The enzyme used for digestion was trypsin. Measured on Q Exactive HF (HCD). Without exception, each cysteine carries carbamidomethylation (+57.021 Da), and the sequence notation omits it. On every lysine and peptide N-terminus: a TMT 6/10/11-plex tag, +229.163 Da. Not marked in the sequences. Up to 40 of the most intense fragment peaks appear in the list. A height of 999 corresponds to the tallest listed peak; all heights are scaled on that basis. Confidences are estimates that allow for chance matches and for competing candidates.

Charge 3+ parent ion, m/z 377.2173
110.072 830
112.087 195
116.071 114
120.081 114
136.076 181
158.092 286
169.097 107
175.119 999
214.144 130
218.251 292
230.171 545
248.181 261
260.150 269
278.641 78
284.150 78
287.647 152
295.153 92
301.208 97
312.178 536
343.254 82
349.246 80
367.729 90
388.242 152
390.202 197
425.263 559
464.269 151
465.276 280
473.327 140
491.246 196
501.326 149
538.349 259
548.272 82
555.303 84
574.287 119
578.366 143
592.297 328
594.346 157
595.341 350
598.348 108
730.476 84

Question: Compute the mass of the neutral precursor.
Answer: 1128.630 Da [(m/z − 1.00728) × 3].

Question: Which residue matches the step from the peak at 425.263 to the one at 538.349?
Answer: Gap 113.086: leucine or isoleucine (L/I), residue mass 113.084.

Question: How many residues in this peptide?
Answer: It has 7 residues.

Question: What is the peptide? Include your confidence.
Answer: CTTLLHR - 99%

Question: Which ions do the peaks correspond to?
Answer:
| m/z | ion |
|---|---|
| 175.119 | y1 |
| 312.178 | y2 |
| 425.263 | y3 |
| 538.349 | y4 |
| 390.202 | b1 |
| 491.246 | b2 |
| 592.297 | b3 |
| 158.092 | y1-NH3 |
| 295.153 | y2-NH3 |
| 574.287 | b3-H2O |
| 110.072 | H immonium |
| 112.087 | R-NH3 immonium |
| 230.171 | intact tag |

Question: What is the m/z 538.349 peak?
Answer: The peak at m/z 538.349 is the ion y4, which here means the last 4 residues (LLHR), charge 1+.